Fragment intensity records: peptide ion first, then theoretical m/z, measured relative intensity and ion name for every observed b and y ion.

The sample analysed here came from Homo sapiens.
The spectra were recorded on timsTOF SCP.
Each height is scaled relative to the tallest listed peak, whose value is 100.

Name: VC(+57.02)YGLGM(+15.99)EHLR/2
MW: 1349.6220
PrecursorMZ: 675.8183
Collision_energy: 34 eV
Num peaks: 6
423.170 100 b3
425.262 78 y3
758.361 93 y6
871.445 28 y7
928.467 49 y8
1091.530 66 y9

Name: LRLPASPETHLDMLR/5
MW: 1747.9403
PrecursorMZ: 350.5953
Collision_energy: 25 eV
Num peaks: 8
270.192 82 b2
288.203 36 y2
419.243 37 y3
534.270 73 y4
551.366 48 b5
638.398 81 b6
647.354 82 y5
885.461 100 y7

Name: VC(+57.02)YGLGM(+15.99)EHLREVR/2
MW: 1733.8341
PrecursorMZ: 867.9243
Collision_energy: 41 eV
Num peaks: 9
260.106 46 b2
274.187 100 y2
423.170 43 b3
593.275 51 b5
672.415 8 y5
797.332 38 b7
809.474 50 y6
926.375 17 b8
1063.434 45 b9

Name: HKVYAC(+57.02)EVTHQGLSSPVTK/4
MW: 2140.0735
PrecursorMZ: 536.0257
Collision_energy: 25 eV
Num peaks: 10
380.184 100 b6^2
444.282 64 y4
531.314 37 y5
577.812 58 y11^2
691.867 52 y13^2
705.833 46 b12^2
731.430 35 y7
771.883 43 y14^2
788.451 52 y8
805.891 14 b14^2

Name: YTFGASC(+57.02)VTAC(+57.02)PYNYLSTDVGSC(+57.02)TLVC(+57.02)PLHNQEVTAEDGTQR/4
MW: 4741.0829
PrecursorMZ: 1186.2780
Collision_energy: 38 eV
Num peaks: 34
265.118 46 b2
388.680 56 y7^2
461.247 63 y4
469.208 62 b4
540.245 58 b5
553.260 74 y10^2
576.274 72 y5
617.289 43 y11^2
627.277 43 b6
705.316 100 y6
742.840 38 y13^2
776.353 44 y7
787.308 27 b7
847.908 78 y15^2
877.401 42 y8
886.376 76 b8
927.924 60 y16^2
976.469 7 y9
977.458 39 y17^2
987.424 15 b9
1034.000 24 y18^2
1058.461 28 b10
1084.524 58 y19^2
1105.512 38 y10
1164.539 72 y20^2
1208.055 45 y21^2
1218.492 24 b11
1236.566 72 y22^2
1286.100 47 y23^2
1343.613 45 y24^2
1394.137 42 y25^2
1437.653 26 y26^2
1494.195 48 y27^2
1575.727 36 y28^2

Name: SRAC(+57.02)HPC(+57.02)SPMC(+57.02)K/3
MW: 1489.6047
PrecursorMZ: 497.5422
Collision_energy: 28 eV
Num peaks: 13
306.637 38 b5^2
307.143 18 y2
355.164 34 b6^2
438.184 22 y3
440.180 37 y7^2
475.208 21 b4
478.695 53 b8^2
535.237 6 y4
592.742 28 b10^2
612.267 100 b5
622.269 3 y5
782.299 15 y6
879.352 8 y7

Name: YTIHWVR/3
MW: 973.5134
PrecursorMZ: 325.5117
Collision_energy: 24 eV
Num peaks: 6
274.187 42 y2
299.166 79 y4^2
351.174 37 b5^2
460.267 100 y3
597.326 59 y4
710.410 40 y5

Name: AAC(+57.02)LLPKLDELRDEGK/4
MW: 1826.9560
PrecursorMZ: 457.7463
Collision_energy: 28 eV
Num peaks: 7
537.775 100 y9^2
601.822 53 y10^2
604.305 77 y5
650.349 70 y11^2
763.433 73 y13^2
846.432 40 y7
1074.543 20 y9

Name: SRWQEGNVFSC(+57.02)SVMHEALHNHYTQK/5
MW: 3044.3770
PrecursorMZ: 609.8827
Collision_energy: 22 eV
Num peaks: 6
372.675 89 b6^2
429.696 74 b7^2
479.230 91 b8^2
558.278 37 b4
676.341 17 y5
769.346 100 b13^2

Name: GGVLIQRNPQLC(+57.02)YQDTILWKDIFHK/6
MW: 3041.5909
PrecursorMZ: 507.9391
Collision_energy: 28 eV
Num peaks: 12
327.203 38 b4
394.227 6 y6^2
431.240 100 y3
440.287 38 b5
543.808 72 y8^2
600.350 45 y9^2
659.351 29 y5
724.446 31 b7
787.446 38 y6
838.489 28 b8
973.525 33 y7
1086.609 6 y8

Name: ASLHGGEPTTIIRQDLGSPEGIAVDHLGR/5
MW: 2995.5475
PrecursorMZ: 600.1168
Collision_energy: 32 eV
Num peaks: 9
469.264 54 y9^2
482.283 72 y4
523.262 100 b6
597.310 66 y5
652.305 84 b7
767.416 10 y7
873.960 87 b17^2
1064.537 13 b11
1066.564 53 y10

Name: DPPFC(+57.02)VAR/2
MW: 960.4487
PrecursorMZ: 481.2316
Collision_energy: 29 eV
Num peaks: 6
213.087 38 b2
310.140 49 b3
345.224 35 y3
505.255 33 y4
652.324 29 y5
749.376 100 y6